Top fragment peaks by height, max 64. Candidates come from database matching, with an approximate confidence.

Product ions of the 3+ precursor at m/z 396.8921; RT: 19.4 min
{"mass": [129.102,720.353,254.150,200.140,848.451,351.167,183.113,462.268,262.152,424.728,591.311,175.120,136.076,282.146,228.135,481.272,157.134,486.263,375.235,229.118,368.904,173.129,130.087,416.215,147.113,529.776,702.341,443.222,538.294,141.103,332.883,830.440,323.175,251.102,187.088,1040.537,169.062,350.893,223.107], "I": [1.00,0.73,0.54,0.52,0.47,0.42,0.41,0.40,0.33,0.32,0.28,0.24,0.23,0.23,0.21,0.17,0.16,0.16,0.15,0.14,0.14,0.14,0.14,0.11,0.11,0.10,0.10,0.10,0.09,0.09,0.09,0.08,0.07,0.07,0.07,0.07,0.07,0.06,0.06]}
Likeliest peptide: LNIKEESISR
Assignment confidence: confident, 99%
Formula: C50H89N15O18
Precursor error: +2.9 ppm
Intensity explained: 49%
Annotated peaks:
175.120	y1
200.140	a2
228.135	b2
262.152	y2
375.235	y3
416.215	y7-NH3²⁺
424.728	y7²⁺
462.268	y4
481.272	y8²⁺
529.776	y9-NH3²⁺
538.294	y9²⁺
591.311	y5
702.341	y6-H2O
720.353	y6
830.440	y7-H2O
848.451	y7

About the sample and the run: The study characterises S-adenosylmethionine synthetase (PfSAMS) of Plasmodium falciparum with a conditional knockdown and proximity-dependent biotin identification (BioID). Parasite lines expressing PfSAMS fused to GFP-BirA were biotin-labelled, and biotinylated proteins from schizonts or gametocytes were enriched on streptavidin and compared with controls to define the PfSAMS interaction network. The digestion used trypsin. Fragmentation by HCD.